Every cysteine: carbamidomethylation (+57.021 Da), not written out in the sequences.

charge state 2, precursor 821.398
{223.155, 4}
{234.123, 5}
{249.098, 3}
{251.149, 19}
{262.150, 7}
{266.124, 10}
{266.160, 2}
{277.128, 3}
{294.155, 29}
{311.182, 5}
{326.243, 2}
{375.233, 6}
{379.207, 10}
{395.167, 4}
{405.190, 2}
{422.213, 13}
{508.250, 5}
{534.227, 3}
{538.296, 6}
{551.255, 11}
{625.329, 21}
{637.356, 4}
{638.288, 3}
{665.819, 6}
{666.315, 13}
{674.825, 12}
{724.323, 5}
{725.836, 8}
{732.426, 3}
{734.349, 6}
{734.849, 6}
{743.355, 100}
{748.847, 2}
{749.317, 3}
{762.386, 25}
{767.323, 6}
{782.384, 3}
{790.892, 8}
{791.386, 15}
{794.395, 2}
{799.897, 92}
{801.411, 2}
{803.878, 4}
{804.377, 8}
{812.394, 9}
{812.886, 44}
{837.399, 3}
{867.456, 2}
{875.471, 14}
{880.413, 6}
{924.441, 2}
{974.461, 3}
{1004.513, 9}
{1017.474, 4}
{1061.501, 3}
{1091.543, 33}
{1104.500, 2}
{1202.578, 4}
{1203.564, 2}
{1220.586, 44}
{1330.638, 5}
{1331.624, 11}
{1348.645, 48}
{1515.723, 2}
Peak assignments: 223.155 = LH-CO internal, 251.149 = LH internal, 262.150 = y(2), 266.124 = HQ internal, 266.160 = a(2), 294.155 = b(2), 375.233 = y(3), 395.167 = HQE internal, 405.190 = b(3)-NH3, 422.213 = b(3), 534.227 = b(4)-NH3, 538.296 = y(4), 551.255 = b(4), 625.329 = y(5), 638.288 = b(5), 665.819 = y(11)-H2O(2+), 666.315 = y(11)-NH3(2+), 674.825 = y(11)(2+), 725.836 = b(12)-NH3(2+), 734.349 = b(12)(2+), 734.849 = y(12)-NH3(2+), 743.355 = y(12)(2+), 749.317 = b(6)-H2O, 762.386 = y(6), 767.323 = b(6), 812.394 = parent-H2O(2+), 812.886 = parent-NH3(2+), 875.471 = y(7), 880.413 = b(7), 1004.513 = y(8), 1017.474 = b(8), 1091.543 = y(9), 1104.500 = b(9), 1202.578 = y(10)-H2O, 1203.564 = y(10)-NH3, 1220.586 = y(10), 1330.638 = y(11)-H2O, 1331.624 = y(11)-NH3, 1348.645 = y(11)
Match: [+43.0058]-IHQESELHSYLSR, probability 99%
Mods: carbamylation on the N-terminus | Theoretical neutral mass: 1640.7907 Da | Protein: E3 ubiquitin-protein ligase CHIP (STUB1, Q9UNE7) | Organism: Homo sapiens | Order taken from the database: none

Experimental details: Sample: Homo sapiens. Sample details: strain: BT-474; material: cultured breast cancer cells; extract: full proteome, hydrophilic strong anion exchange fractionation; fraction: 15. The proteins had been digested by trypsin. Precursor fragmentation: HCD.